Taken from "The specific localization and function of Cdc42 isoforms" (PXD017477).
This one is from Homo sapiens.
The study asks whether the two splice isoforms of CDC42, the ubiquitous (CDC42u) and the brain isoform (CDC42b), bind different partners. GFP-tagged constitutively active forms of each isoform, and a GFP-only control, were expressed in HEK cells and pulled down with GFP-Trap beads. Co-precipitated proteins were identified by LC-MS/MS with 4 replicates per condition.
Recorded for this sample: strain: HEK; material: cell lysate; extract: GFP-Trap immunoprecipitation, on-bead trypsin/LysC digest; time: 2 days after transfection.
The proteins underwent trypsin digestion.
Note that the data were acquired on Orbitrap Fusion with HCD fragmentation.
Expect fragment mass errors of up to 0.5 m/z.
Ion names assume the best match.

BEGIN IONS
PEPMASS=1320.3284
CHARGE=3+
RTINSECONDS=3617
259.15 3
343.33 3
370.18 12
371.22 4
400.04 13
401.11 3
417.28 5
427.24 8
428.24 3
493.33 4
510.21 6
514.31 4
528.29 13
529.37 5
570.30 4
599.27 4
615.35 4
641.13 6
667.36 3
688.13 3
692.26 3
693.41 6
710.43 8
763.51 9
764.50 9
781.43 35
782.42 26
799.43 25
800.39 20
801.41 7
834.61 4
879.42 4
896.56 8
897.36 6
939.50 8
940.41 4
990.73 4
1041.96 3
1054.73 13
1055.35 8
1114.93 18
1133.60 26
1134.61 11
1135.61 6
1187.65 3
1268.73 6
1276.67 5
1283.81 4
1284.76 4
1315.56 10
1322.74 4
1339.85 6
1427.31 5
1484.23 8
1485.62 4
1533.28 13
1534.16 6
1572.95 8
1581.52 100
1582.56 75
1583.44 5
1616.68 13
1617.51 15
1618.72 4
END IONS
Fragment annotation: y6^2 (370.18), y18^2 (939.50), y22^2 (1114.93), y28^2 (1484.23), y31^2 +APP (1616.68), b6 (528.29), b7 +S (615.35), b9 +LA (799.43), b10 +P (896.56), b13 +PPP (1187.65), b6-H2O (510.21), b8-H2O (710.43), b9-H2O (781.43), y3 or b5 (400.04), b6 M+1 (529.37)
Candidates, best first:
- TGPSGQSLAPPPPPYRQPPGVPNGPSSPTNESAPELPQR: high, 90%
Elemental formula: C173H268N50O57
Monoisotopic mass: 3957.9609 Da
Matched intensity: 26%
Bonds covered: 10 of 38
Taxon: Homo sapiens
Observed mass: 3957.963 Da
Residues the ladder does not order: T1-Q6, P14-Q17, P18-V21, P22-A33, P34-R39